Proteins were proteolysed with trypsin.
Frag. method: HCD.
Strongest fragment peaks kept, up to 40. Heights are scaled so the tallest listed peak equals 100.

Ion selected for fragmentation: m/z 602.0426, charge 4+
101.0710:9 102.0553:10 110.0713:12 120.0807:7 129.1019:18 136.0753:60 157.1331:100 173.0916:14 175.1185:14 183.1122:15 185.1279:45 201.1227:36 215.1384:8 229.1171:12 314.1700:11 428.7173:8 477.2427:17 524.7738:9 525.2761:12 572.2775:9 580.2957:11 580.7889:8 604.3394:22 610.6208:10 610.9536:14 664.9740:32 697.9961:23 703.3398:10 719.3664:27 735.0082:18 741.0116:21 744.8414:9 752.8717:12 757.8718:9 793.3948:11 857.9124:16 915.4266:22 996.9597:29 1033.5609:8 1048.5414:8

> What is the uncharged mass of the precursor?
Neutral mass = 4 × (m/z − 1.00728) = 2404.141 Da.

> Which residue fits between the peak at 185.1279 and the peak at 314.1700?
Taking the difference yields 129.0421, in agreement with glutamate (E), residue mass 129.0426.

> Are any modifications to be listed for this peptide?
The answer is no.

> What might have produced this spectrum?
ALEVYDEAYRQNPHDASLASR
Reliability: 99%

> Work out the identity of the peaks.
157.1331: a2, 136.0753: immonium Y, 185.1279: b2, 201.1227: int SL, 664.9740: y17³⁺, 996.9597: y17²⁺, 719.3664: y7, 697.9961: y18³⁺, 604.3394: y6, 915.4266: y16²⁺, 741.0116: y19³⁺, 477.2427: y9²⁺, 857.9124: y15²⁺, 183.1122: int SL-H2O, 175.1185: y1, 610.9536: y16³⁺ iso1, 229.1171: int EV, 110.0713: immonium H, 793.3948: y14²⁺, 314.1700: b3, 102.0553: immonium E, 610.6208: y16³⁺, 572.2775: y15³⁺, 101.0710: immonium Q, 757.8718: y13²⁺, 428.7173: y8²⁺